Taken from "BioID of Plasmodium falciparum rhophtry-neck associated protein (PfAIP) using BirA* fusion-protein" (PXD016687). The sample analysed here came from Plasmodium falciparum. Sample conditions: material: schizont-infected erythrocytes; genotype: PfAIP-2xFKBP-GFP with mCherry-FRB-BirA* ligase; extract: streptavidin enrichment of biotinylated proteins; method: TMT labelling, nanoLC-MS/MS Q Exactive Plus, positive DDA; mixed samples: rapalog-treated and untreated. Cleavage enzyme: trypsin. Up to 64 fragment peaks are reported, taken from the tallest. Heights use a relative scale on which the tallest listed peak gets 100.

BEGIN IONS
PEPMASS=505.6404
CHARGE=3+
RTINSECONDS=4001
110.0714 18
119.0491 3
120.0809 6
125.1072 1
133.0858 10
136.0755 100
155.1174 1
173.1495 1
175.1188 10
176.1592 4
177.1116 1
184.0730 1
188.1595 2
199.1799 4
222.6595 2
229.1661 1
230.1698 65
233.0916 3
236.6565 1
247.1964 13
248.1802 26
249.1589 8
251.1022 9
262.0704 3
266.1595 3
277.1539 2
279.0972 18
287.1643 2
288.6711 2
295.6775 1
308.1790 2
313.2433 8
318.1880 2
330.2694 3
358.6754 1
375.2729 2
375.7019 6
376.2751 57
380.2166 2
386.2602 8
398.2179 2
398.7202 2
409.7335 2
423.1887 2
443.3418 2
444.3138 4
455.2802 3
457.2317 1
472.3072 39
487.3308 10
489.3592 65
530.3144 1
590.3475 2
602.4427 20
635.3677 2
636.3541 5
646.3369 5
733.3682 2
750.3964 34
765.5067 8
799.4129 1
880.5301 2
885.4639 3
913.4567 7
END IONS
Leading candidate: NK[TMT6plex]YDYLLK[TMT6plex], 50%; or NK[TMT6plex]YDYILK[TMT6plex], 50%
Observed mass: 1513.899 Da
Ion assignments for the leading candidate: 136.0755 [Imm-Y], 230.1698 [cleaved tag], 236.6565 [b2^2+], 249.1589 [int YL-CO], 251.1022 [int YD-CO], 277.1539 [int YL], 279.0972 [int YD], 318.1880 [b3^2+], 375.7019 [b4^2+], 376.2751 [y1], 444.3138 [a2], 455.2802 [b2-NH3], 457.2317 [b5^2+], 472.3072 [b2], 489.3592 [y2], 602.4427 [y3], 635.3677 [b3], 636.3541 [int K[TMT6plex]YD], 733.3682 [b4-NH3], 750.3964 [b4], 765.5067 [y4], 799.4129 [int K[TMT6plex]YDY], 880.5301 [y5], 885.4639 [a5], 913.4567 [b5]